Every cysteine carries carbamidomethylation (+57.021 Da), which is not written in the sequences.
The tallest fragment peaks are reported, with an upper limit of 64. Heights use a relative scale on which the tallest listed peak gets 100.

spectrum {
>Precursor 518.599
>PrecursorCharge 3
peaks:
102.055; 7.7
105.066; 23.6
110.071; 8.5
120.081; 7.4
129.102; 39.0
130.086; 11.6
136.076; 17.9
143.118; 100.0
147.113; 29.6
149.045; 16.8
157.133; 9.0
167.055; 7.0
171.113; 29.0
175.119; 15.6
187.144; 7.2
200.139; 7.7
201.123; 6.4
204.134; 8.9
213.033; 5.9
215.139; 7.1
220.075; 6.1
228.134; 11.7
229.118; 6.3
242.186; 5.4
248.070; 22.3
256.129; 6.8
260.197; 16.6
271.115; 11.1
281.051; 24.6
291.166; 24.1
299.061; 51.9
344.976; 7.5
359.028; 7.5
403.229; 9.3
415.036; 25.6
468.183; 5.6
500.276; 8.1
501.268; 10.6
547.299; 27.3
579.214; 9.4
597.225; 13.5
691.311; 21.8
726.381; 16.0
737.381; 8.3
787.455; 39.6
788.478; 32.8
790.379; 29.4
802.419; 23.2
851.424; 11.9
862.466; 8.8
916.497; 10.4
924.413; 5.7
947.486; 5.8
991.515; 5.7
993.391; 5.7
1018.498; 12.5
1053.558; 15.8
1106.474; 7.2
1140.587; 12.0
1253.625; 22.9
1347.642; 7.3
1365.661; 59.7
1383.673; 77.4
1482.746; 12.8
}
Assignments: 147.113 y1 +K, 260.197 y2 +L, 187.144 y3²⁺ +I, 787.455 y7, 916.497 y8 +E, 1053.558 y9 +H, 1140.587 y10 +S, 1383.673 y12 +EN, 1482.746 y13 +V, 171.113 b2 +AV, 129.102 y1-H2O, 130.086 y1-NH3, 242.186 y2-H2O, 1365.661 y12-H2O, 143.118 a2, 468.183 internal-ENSH, 102.055 imm. E, 110.071 imm. H
Proposed peptide: AVENSHEPTESILK (prob. 99%)
Modified residues: none | Elemental formula: C66H108N18O25 | Share of listed intensity explained: 43% | Bonds covered: 9 of 13 | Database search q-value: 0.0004 | Observed mass: 1552.775 Da | Order not shown by the fragments: E3-N4, P8-S11

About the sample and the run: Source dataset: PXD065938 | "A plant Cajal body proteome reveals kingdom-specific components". The sample was obtained from Nicotiana benthamiana. Conditions of this sample: material: leaf nuclear fractions and isolated Cajal bodies; extract: fluorescence-activated sorted nuclei and particles, crosslink reversed; method: label-free, Orbitrap Exploris 480, top20 HCD; pooled peak list. Enzymatic digestion was performed using trypsin. These are deconvoluted peaks, so an ion of higher charge, the precursor included, can appear at its 1+ m/z.